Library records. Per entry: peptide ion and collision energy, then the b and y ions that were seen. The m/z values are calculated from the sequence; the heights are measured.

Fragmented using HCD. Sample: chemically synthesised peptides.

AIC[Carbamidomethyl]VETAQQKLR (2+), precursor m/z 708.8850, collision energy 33
175.119 16 y1
185.128 22 b2
288.203 12 y2
345.159 68 b3
416.298 10 y3
422.754 4 y7^2+
444.228 7 b4
487.275 7 y8^2+
536.809 9 y9^2+
544.357 14 y4
573.270 4 b5
616.824 82 y10^2+
672.415 24 y5
673.366 9 y11^2+
674.318 2 b6
743.452 33 y6
745.355 1 b7
844.500 64 y7
973.543 100 y8
1072.611 52 y9
1232.642 44 y10
1242.651 1 b11

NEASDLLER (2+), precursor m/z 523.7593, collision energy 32
175.119 12 y1
244.093 39 b2
304.162 9 y2
315.130 13 b3
417.246 17 y3
530.330 31 y4
645.357 19 y5
732.389 64 y6
803.426 100 y7
932.468 5 y8

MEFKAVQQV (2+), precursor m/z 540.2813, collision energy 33
118.086 26 y1
246.145 28 y2
261.090 100 b2
353.683 4 b6^2+
374.203 8 y3
408.159 17 b3
410.240 8 y7^2+
417.713 12 b7^2+
481.742 3 b8^2+
536.254 14 b4
544.309 3 y5
607.291 41 b5
672.404 15 y6
706.359 46 b6
819.472 42 y7
834.418 33 b7
948.515 14 y8
962.476 6 b8

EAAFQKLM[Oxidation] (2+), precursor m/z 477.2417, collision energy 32
166.053 70 y1
201.087 43 b2
272.124 13 b3
279.137 43 y2
341.683 29 y5^2+
377.202 1 y6^2+
407.232 100 y3
535.291 95 y4
682.359 58 y5
753.396 32 y6
824.433 4 y7

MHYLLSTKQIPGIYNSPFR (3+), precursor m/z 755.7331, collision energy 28
175.119 9 y1
269.107 35 b2
432.170 18 b3
506.272 3 y4
525.772 39 y9^2+
545.254 7 b4
551.789 15 b9^2+
582.314 3 y10^2+
608.331 9 b10^2+
620.315 8 y5
658.338 10 b5
741.911 4 b13^2+
783.378 19 y6
804.431 5 y14^2+
860.973 6 y15^2+
896.462 5 y7
917.515 9 y16^2+
953.484 14 y8
974.513 8 b8
999.046 27 y17^2+
1050.537 100 y9
1102.571 8 b9
1163.621 11 y10
1215.655 11 b10
1291.679 6 y11

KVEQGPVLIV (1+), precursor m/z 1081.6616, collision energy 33
228.171 10 b2
357.213 17 b3
485.272 17 b4
540.376 12 y5
542.293 23 b5
639.346 9 b6
738.414 66 b7
851.499 100 b8
964.583 79 b9

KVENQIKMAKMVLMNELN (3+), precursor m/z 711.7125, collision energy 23
133.061 40 y1
246.145 17 y2
375.187 1 y3
420.751 1 b7^2+
489.230 3 y4
521.789 2 b9^2+
585.837 2 b10^2+
599.315 3 b5
620.271 3 y5
647.322 10 y11^2+
651.357 4 b11^2+
700.891 11 b12^2+
711.369 100 y12^2+
733.355 2 y6
757.433 12 b13^2+
822.954 12 b14^2+
879.975 10 b15^2+
888.962 2 y15^2+
944.496 58 b16^2+
953.483 3 y16^2+
1001.038 42 b17^2+

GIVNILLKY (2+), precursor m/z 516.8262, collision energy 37
171.113 60 b2
182.081 25 y1
270.181 15 b3
310.176 100 y2
384.224 11 b4
423.260 40 y3
497.308 11 b5
536.344 30 y4
610.392 6 b6
649.428 16 y5
723.476 2 b7
763.471 25 y6
862.540 21 y7

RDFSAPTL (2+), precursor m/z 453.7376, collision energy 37
132.102 25 y1
233.150 10 y2
272.135 13 b2
330.202 9 y3
419.204 5 b3
506.236 39 b4
577.273 100 b5
775.373 8 b7

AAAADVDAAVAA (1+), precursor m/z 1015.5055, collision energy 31
143.081 14 b2
214.119 24 b3
285.156 24 b4
400.183 70 b5
499.251 54 b6
614.278 74 b7
685.315 100 b8
756.352 63 b9
855.421 14 b10

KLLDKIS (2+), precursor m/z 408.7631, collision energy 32
106.050 16 y1
219.134 14 y2
242.186 14 b2
347.229 23 y3
355.270 14 b3
356.242 5 b6^2+
462.256 14 y4
470.297 100 b4
575.340 27 y5
598.392 52 b5
688.424 20 y6

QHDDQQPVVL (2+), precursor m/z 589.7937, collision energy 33
132.102 6 y1
231.170 27 y2
266.125 5 b2
312.622 12 b5^2+
376.652 26 b6^2+
381.152 3 b3
425.178 15 b7^2+
427.292 6 y4
474.712 2 b8^2+
496.179 9 b4
624.237 26 b5
752.296 100 b6
849.349 3 b7
948.417 18 b8
1047.485 2 b9

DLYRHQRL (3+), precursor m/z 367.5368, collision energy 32
132.102 2 y1
229.118 2 b2
277.164 9 y4^2+
288.203 4 y2
355.214 12 y5^2+
416.262 13 y3
436.746 100 y6^2+
493.288 10 y7^2+
553.320 19 y4

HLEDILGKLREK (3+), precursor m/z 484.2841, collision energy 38
147.113 21 y1
251.150 44 b2
337.221 5 y5^2+
365.732 7 y6^2+
380.193 8 b3
422.274 7 y7^2+
432.257 7 y3
495.220 90 b4
510.298 2 b9^2+
536.330 3 y9^2+
545.341 40 y4
600.851 3 y10^2+
608.304 38 b5
657.393 3 y11^2+
673.436 13 y5
730.457 100 y6
843.541 29 y7
956.625 4 y8
1071.652 5 y9